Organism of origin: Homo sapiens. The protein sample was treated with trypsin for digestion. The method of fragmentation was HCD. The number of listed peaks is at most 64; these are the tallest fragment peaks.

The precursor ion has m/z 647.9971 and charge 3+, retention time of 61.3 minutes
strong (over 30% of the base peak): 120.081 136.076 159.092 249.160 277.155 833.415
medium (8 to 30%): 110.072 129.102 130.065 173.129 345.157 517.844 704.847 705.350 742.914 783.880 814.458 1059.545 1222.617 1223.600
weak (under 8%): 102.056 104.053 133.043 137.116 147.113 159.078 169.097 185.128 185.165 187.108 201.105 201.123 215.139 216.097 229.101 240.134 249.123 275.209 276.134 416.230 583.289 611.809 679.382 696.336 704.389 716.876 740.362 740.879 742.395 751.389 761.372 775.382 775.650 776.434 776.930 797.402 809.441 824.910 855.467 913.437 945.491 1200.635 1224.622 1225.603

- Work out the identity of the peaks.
  147.113  y1
275.209  y2
814.458  y7
945.491  y8
1059.545  y9
1222.617  y10
611.809  y10++
704.847  y11++
740.362  y12++
783.880  y13++
833.415  y14++
277.155  b2
129.102  y1-H2O
696.336  y11-NH3++
824.910  y14-NH3++
249.160  a2
159.078  SA internal
169.097  VS-H2O internal
187.108  VS internal
215.139  TL internal
345.157  SAW internal
104.053  imm(M)
110.072  imm(H)
136.076  imm(Y)
159.092  imm(W)
705.350  y11++ iso1

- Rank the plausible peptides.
  YIVSAWYNMGMTLHKK (confident)

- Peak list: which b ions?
  b2.

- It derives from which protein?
  Protein Hook homolog 3 (HOOK3, Q86VS8), residues 664 to 679.